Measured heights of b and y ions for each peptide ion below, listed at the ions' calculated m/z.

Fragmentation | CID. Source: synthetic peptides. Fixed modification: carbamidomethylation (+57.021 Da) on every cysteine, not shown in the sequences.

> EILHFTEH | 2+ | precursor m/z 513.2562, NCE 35
392.193 / 100.0 y6++
670.294 / 78.0 y5
533.235 / 60.0 y4
783.378 / 48.0 y6
870.436 / 43.0 b7
335.651 / 37.0 y5++
156.077 / 31.0 y1
448.735 / 28.0 y7++
493.277 / 27.0 b4
243.134 / 25.0 b2
386.167 / 21.0 y3
640.345 / 19.0 b5
741.393 / 11.0 b6
285.119 / 6.0 y2
356.218 / 6.0 b3
267.121 / 5.0 y4++
435.721 / 3.0 b7++
371.200 / 2.0 b6++
320.676 / 1.0 b5++
896.462 / 1.0 y7

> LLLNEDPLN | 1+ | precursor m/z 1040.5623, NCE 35
698.372 / 100.0 b6
908.509 / 46.0 b8
814.394 / 22.0 y7
583.345 / 13.0 b5
343.198 / 8.0 y3
701.310 / 8.0 y6
454.302 / 6.0 b4
795.425 / 6.0 b7
458.225 / 5.0 y4
340.259 / 3.0 b3
587.267 / 2.0 y5

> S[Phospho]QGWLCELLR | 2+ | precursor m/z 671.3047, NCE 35
803.444 / 100.0 y6
690.360 / 61.0 y5
989.524 / 47.0 y7
652.249 / 41.0 b5
539.165 / 37.0 b4
530.330 / 33.0 y4
1046.545 / 33.0 y8
523.776 / 21.0 y8++
288.203 / 19.0 y2
401.287 / 16.0 y3
495.266 / 15.0 y7++
296.064 / 11.0 b2
353.086 / 11.0 b3
812.280 / 7.0 b6
941.322 / 7.0 b7
1167.490 / 5.0 b9
402.226 / 3.0 y6++
587.805 / 3.0 y9++
1054.406 / 3.0 b8